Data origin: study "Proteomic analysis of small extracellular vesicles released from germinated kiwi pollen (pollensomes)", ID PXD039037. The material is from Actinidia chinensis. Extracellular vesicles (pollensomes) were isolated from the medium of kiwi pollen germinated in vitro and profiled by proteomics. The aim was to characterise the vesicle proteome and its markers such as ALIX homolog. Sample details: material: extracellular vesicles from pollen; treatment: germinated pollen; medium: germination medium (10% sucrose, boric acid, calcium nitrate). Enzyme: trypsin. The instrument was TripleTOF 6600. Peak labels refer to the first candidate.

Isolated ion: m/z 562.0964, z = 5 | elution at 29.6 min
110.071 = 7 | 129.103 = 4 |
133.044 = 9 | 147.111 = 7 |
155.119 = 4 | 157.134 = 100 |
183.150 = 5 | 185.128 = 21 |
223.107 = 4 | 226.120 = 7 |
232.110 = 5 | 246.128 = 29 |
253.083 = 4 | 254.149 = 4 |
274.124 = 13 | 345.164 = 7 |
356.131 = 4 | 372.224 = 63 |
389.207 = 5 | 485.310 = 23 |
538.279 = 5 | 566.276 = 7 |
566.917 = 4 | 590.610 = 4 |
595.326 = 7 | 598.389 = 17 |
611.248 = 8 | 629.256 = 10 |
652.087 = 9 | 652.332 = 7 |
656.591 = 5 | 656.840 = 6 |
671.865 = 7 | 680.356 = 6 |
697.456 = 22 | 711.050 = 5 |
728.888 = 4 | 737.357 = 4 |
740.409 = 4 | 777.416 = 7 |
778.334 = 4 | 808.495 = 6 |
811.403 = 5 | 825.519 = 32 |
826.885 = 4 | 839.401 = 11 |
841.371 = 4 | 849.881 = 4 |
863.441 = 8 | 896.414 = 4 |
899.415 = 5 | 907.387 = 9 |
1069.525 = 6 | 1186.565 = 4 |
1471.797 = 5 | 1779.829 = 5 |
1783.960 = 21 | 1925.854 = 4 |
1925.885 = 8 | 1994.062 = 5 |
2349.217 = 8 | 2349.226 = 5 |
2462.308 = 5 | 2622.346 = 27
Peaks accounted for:
- 157.134: a2+
- 372.224: y3+
- 825.519: y7+
- 246.128: int IC(cam)-CO
- 2622.346: y23+
- 485.310: y4+
- 697.456: y6+
- 185.128: b2+
- 1783.960: y16+
- 598.389: y5+
- 274.124: int IC(cam)
- 133.044: imm(C(cam))
- 2349.217: y21+
- 110.071: imm(H)
- 226.120: int PQ
- 345.164: b3+
- 147.111: y1+
- 595.326: y16+++
- 808.495: y7-NH3+
- 1994.062: y18+
- 711.050: y19+++
- 1471.797: y13+
- 2462.308: y22+
- 129.103: y1-H2O+
Top candidate: AIC(cam)IMSHPIPNTHDAHSVQVILPQK
Posterior probability: 0.99
Other contenders: none close
PTMs: carbamidomethylation on C3
Elemental formula: C123H200N36O35S2
Theoretical neutral mass: 2805.4418 Da
Precursor mass error: +1.3 ppm
Observed mass: 2805.446 Da